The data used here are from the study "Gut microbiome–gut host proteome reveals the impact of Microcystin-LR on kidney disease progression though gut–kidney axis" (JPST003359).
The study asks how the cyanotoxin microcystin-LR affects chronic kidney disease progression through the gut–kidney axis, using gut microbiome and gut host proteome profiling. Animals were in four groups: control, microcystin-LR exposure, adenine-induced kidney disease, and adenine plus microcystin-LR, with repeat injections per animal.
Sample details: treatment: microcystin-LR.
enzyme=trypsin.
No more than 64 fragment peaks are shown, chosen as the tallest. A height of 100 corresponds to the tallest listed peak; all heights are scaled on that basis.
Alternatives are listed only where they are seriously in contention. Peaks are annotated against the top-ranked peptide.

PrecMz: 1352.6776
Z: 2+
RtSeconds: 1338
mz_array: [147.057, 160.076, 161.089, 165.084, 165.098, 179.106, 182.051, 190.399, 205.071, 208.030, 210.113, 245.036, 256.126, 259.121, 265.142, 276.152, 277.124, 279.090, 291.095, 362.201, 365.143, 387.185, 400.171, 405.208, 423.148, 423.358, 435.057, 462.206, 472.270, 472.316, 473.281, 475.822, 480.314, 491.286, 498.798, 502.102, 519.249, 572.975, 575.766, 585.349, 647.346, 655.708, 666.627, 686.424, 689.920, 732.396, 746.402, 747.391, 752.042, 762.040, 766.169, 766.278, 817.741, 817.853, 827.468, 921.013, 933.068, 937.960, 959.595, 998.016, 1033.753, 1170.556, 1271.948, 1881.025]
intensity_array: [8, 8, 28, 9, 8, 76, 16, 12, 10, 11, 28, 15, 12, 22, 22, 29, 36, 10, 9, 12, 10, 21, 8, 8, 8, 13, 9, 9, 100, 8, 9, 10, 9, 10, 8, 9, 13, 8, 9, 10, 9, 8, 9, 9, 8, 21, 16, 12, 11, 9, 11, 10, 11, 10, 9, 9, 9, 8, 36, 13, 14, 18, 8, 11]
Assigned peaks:
276.152  y(2)
472.270  y(4)
585.349  y(5)
1170.556  y(10)
405.208  b(4)
746.402  b(7)
259.121  y(2)-NH3
827.468  b(8)-H2O
387.185  internal SAVE
473.281  y(4) isotope
Putative IDs:
- VFSAVELVSNIM(ox)QVPEEETIPVEK with an M+1 precursor, 0.60
- VFSAVELVSN(deam)IM(ox)QVPEEETIPVEK, 0.20
- VFSAVELVSNIM(ox)Q(deam)VPEEETIPVEK, 0.05
The 1 Da shift has two readings: isotope or deamidation.
Measured neutral mass: 2703.341 Da (M+1 peak)